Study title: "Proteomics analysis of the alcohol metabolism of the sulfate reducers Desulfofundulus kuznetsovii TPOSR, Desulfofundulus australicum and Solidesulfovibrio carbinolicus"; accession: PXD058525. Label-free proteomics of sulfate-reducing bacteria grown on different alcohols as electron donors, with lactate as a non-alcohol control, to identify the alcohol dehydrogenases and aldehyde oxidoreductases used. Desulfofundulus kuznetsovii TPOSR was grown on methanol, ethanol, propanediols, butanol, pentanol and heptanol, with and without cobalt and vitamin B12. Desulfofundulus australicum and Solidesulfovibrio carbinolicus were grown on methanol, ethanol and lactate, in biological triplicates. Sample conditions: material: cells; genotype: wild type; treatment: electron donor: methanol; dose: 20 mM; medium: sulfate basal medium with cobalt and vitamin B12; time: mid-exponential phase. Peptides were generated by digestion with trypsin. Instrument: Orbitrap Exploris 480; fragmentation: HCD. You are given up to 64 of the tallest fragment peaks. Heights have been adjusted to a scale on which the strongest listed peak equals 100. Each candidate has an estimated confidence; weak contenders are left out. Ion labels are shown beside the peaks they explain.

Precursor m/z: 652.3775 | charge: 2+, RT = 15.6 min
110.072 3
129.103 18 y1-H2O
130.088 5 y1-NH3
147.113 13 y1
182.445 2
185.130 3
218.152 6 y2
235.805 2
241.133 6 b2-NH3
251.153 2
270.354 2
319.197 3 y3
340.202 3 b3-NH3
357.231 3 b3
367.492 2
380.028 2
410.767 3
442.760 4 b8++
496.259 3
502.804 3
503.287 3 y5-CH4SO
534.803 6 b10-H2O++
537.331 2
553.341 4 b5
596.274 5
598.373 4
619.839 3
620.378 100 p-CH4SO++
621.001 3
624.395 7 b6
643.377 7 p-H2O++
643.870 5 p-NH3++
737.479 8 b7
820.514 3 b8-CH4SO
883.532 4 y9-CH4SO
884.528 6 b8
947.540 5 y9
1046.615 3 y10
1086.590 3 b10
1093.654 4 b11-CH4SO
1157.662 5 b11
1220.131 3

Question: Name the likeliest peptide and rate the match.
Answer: TRVPVALM(ox)TTAK
Probability: 0.99
Close rivals: nothing close

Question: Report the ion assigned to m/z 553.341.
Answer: What appears at m/z 553.341 is b5, namely the first 5 residues (TRVPV), charge 1+.

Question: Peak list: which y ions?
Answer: y1, y2, y3, y9 and y10.

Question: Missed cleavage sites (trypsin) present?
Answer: 1 found, after R2.

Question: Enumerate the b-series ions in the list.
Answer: b3, b5, b6, b7, b8, b10 and b11.